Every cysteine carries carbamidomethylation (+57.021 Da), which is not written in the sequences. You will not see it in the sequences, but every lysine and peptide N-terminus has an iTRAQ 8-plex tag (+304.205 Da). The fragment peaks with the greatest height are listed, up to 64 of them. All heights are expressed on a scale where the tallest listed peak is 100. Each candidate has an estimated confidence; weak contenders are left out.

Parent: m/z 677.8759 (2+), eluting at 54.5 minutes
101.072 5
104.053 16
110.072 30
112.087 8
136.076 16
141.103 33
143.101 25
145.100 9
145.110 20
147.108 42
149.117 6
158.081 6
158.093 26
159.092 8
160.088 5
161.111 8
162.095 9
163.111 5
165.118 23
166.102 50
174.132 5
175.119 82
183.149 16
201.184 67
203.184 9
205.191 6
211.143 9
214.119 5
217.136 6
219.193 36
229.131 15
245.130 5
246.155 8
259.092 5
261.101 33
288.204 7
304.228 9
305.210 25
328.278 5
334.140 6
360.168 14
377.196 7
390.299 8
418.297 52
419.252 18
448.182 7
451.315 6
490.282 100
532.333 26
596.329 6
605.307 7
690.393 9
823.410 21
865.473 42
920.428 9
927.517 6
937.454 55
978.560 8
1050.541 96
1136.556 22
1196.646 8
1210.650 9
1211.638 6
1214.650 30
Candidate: LNFADLMAR
Confidence: 99%
Modified residues: only the fixed ones | Chemical formula: C53[13C]7H99N16[15N]O16S | Precursor mass error: -0.7 ppm | Bond coverage: 7 of 8 | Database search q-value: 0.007 | Neutral mass: 1353.737 Da | Peptide ends: one end was not made by the enzyme
Annotated peaks: 175.119 = y1; 246.155 = y2; 377.196 = y3; 490.282 = y4; 605.307 = y5; 823.410 = y7; 937.454 = y8; 418.297 = b1; 532.333 = b2; 865.473 = b5; 978.560 = b6; 158.093 = y1-NH3; 229.131 = y2-NH3; 360.168 = y3-NH3; 920.428 = y8-NH3; 390.299 = a1; 334.140 = int. FAD; 448.182 = int. NFAD; 104.053 = imm. M; 112.087 = imm. R-NH3; 305.210 = tag ion

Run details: The proteins were cleaved with trypsin. Instrument of acquisition: Q Exactive.